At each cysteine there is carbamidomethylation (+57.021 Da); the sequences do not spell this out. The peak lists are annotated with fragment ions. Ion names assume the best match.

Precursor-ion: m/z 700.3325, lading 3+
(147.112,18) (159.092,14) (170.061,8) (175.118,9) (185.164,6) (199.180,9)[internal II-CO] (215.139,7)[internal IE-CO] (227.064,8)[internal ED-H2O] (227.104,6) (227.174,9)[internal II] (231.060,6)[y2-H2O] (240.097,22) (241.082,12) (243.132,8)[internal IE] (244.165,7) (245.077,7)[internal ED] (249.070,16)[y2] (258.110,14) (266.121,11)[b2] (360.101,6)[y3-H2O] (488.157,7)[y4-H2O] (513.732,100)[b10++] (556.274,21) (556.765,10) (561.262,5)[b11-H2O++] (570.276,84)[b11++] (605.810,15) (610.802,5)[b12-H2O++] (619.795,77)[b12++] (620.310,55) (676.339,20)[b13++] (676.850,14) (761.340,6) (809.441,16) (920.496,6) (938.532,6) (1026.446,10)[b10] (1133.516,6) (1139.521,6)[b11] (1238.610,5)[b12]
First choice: HQHGSHGGLDIVIIEQEDD, probability 90%
Mass error: +2.0 ppm
Cleavages seen: 6 of 18
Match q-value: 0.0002
Measured neutral mass: 2097.976 Da
Termini: one end was not made by the enzyme

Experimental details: Derived from Homo sapiens. Sample conditions: material: whole ejaculate; clinical group: healthy normozoospermic fertile. The peptides come from proteins digested with trypsin. The mass spectrometer was Q Exactive HF.